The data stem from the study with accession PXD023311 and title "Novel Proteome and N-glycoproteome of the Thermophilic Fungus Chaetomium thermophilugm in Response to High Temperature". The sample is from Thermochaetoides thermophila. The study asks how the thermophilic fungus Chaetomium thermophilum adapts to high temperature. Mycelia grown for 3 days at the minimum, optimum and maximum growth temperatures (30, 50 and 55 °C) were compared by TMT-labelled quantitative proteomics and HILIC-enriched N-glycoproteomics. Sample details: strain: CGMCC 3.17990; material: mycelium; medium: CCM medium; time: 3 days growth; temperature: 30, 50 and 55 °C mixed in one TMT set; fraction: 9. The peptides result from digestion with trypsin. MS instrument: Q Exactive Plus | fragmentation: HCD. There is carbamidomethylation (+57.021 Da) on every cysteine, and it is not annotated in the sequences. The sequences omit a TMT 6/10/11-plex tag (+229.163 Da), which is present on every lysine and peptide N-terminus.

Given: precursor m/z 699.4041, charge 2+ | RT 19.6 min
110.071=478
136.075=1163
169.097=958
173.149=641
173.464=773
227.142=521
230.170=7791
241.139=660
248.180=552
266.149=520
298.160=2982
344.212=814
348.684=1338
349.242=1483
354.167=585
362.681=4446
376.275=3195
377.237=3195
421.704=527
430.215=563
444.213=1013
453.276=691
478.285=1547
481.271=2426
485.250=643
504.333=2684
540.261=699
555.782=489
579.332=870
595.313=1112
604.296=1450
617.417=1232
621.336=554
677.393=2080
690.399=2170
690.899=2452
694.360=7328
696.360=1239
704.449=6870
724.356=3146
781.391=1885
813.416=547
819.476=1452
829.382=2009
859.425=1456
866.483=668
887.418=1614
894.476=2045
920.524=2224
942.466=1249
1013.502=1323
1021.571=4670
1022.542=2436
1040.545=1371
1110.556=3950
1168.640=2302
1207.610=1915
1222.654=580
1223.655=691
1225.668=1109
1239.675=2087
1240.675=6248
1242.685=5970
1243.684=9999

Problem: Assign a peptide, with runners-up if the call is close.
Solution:
  FTTDSLQK [high, 99%]

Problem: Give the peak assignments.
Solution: [(230.170, "tag ion"), (344.212, "y4-NH3^2"), (349.242, "a1"), (376.275, "y1"), (377.237, "b1"), (478.285, "b2"), (504.333, "y2"), (579.332, "b3"), (617.417, "y3"), (690.399, "precursor-H2O^2"), (690.899, "precursor-H2O^2 13C"), (694.360, "b4"), (704.449, "y4"), (781.391, "b5"), (819.476, "y5"), (866.483, "a6"), (894.476, "b6"), (920.524, "y6"), (1021.571, "y7"), (1022.542, "b7")]
Likely co-fragmented peptide: NHNEYPPAISQEFYR, 3+, precursor 698.67. Ions: b2 481.271, y3 485.250, b3 595.313, b4 724.356, y6 829.382, b5 887.418, y7 942.466, y8 1013.502, y9 1110.556, y10 1207.610